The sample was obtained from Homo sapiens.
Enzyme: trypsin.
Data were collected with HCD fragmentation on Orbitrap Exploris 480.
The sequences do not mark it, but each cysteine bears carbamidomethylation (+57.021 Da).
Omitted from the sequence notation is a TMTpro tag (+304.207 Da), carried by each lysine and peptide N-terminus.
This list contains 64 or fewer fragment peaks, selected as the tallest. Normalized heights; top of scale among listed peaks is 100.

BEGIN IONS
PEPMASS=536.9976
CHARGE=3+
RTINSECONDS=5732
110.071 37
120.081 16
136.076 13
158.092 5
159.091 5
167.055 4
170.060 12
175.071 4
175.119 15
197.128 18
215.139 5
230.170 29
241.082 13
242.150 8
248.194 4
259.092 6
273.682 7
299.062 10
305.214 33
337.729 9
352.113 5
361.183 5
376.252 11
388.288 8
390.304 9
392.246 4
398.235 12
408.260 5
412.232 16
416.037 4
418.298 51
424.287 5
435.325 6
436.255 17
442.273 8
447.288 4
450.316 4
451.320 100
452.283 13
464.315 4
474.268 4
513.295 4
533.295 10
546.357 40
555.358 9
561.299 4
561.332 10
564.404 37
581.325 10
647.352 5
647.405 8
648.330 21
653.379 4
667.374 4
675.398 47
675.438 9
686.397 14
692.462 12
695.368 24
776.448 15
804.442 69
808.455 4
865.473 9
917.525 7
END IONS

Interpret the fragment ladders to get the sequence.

The precursor is at m/z 536.9976, its charge is 3+, and its neutral mass is 1607.971 Da.

y ions read from the C-terminal end; the starting point is water plus a proton (19.018):
y1 451.320: +432.302 = K(+304.21)
y2 564.404: +113.084 = L/I
y3 692.462: +128.058 = Q
Last y ion to whole peptide (MH+): 916.52 = a stretch of undetermined residues

From a start of one proton (1.007), the b ions read from the N-terminal end:
b1 418.298: +417.291 = L/I with the terminal +304.21
b2 546.357: +128.059 = Q
b3 675.398: +129.041 = E
b4 804.442: +129.044 = E
b5 917.525: +113.083 = L/I
Step from the final b ion to the whole peptide (MH+ - H2O): 673.44 = a stretch of undetermined residues

Peptide: LQEEIQLK | calculated mass: 1607.974 Da. Note that the steps do not separate L from I.

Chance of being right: 99%
Labelled peaks: y1 (451.320), y2 (564.404), y3 (692.462), b1 (418.298), b2 (546.357), b3 (675.398), b4 (804.442), b5 (917.525), y3-NH3 (675.438), a1 (390.304), a3 (647.405), a4 (776.448), internal-EE-H2O (241.082), internal-IQ (242.150), internal-EE (259.092), intact tag (305.214)